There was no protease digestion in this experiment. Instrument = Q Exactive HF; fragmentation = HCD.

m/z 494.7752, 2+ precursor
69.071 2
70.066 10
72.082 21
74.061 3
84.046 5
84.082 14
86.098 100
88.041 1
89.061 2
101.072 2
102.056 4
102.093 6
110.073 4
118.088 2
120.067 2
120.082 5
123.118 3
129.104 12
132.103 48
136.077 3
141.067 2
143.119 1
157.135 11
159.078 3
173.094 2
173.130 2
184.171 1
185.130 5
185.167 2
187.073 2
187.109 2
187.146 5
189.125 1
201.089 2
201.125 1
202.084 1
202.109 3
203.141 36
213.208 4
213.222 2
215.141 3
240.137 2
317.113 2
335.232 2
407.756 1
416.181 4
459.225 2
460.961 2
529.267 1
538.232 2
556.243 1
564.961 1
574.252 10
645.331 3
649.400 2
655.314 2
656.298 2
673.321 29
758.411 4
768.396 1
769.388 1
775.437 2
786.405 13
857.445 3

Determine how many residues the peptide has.
The peptide has 9 residues.

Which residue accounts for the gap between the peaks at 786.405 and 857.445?
The gap comes to 71.040. The residue that fits is alanine (A), residue mass 71.037.

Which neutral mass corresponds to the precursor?
987.536 Da, the result of (m/z minus 1.00728) times 2.

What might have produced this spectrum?
KENSDVIAL
Conf.: 99%
Close rivals: none in contention

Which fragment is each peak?
* 132.103 = y_1
* 203.141 = y_2
* 459.225 = b_4
* 574.252 = b_5
* 673.321 = b_6
* 786.405 = b_7
* 857.445 = b_8
* 185.130 = y_2-H2O
* 240.137 = b_2-H2O
* 556.243 = b_5-H2O
* 655.314 = b_6-H2O
* 656.298 = b_6-NH3
* 768.396 = b_7-H2O
* 645.331 = a_6
* 758.411 = a_7
* 202.084 = internal-NS
* 317.113 = internal-NSD
* 416.181 = internal-NSDV
* 72.082 = V immonium
* 84.046 = E-H2O immonium
* 84.082 = K-NH3 immonium
* 86.098 = L/I immonium
* 88.041 = D immonium
* 102.056 = E immonium